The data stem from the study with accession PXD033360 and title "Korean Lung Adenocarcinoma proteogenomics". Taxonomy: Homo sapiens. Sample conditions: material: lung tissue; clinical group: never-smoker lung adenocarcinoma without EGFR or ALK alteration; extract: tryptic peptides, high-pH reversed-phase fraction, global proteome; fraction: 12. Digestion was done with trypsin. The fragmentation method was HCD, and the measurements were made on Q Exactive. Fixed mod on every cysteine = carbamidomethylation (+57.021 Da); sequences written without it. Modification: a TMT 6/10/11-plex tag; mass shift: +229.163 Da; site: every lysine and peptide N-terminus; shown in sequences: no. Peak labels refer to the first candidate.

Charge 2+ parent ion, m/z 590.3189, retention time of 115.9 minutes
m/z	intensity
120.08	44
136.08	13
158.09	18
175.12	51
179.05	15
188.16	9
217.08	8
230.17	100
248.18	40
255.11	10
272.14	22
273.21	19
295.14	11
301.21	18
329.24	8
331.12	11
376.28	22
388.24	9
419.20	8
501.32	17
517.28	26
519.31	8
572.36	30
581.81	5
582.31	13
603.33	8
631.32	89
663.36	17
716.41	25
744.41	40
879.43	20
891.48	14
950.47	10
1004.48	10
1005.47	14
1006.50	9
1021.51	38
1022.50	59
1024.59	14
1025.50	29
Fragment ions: 175.12 y1 +R, 663.36 y5, 879.43 y7 +SE, 301.21 b1 +A, 388.24 b2 +S, 517.28 b3 +E, 631.32 b4 +N, 744.41 b5 +I, 891.48 b6 +F, 158.09 y1-NH3, 272.14 y2-NH3, 419.20 y3-NH3, 273.21 a1, 603.33 a4, 716.41 a5, 581.81 parent-NH3++, 217.08 internal SE, 331.12 internal SEN, 120.08 imm F, 230.17 whole tag
What it could be:
* ASENIFNR - secure, 99%
Calculated mass: 1178.6247 Da
Organism: Homo sapiens
Measured neutral mass: 1178.623 Da
Cleavage: one end was not made by the enzyme